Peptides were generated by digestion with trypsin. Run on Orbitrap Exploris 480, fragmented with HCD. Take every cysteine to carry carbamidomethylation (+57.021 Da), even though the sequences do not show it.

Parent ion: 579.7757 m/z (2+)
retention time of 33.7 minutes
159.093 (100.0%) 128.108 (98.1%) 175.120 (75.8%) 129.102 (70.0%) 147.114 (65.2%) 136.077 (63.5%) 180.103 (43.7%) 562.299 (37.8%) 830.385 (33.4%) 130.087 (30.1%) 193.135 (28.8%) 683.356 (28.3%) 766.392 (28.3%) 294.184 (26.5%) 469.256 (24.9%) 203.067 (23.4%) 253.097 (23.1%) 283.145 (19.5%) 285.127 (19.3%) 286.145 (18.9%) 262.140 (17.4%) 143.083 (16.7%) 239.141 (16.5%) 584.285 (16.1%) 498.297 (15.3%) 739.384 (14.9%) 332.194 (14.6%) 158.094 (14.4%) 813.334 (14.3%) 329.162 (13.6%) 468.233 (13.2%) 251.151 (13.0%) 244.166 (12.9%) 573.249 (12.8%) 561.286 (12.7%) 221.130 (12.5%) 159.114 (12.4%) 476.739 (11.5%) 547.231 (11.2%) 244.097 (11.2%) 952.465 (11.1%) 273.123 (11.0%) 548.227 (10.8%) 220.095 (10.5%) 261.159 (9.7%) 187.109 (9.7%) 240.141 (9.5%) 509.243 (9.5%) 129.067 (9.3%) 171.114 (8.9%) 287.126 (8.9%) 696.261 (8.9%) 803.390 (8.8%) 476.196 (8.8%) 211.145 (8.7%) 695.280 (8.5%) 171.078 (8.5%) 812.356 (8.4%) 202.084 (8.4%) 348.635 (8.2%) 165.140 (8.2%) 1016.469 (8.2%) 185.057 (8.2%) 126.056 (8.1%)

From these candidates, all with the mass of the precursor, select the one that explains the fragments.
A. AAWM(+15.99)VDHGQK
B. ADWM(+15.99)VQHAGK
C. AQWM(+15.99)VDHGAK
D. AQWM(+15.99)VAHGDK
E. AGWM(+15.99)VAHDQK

AAWM(+15.99)VDHGQK, candidate A.

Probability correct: 0.99
Annotation: y1-18 at 129.10, y1-17 at 130.09, b2 at 143.08, y1 at 147.11, imm W at 159.09, b3 at 329.16, y3 at 332.19, y4 at 469.26, b4 at 476.20, y5 at 584.29, y6 at 683.36, y7-64 at 766.39, y7 at 830.39, y8-64 at 952.47, y8 at 1016.47